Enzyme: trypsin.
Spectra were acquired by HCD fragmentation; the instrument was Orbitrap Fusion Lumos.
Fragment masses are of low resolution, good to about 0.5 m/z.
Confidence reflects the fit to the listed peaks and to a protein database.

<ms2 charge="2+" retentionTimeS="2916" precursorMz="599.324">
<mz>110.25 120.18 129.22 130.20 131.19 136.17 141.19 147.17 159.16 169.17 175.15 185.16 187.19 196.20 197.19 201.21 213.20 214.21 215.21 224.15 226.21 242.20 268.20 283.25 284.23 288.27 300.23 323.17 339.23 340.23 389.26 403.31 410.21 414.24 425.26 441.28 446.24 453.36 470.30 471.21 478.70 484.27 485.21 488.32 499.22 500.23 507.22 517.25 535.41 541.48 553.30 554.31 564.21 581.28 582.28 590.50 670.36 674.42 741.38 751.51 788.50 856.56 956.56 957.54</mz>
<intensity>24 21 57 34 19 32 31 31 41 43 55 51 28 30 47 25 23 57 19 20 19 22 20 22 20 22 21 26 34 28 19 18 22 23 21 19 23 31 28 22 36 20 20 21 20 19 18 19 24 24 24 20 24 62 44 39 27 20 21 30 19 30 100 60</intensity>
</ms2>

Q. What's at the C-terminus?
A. Arginine [R].

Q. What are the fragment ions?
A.
immonium W 159.16
y1 175.15
a2 214.21
b2-H2O 224.15
b2 242.20
b3 339.23
y3 389.26
b4 410.21
y8++ 478.70
y4 488.32
b5-NH3 507.22
y9++ 535.41
precursor-H2O++ 590.50
y5 674.42
y6 788.50
y8 956.56
y8 iso1 957.54

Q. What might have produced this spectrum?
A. QLPANWVVDR
Estimated probability: 0.99

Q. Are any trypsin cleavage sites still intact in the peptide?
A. Zero missed sites.

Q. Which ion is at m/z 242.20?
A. The ion observed at m/z 242.20 is b2. It represents the first 2 residues (QL), charge 1+.

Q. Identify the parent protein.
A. Dynein heavy chain, putative (Tb03.27F10.490, Q57WX6), residues 4356 to 4365.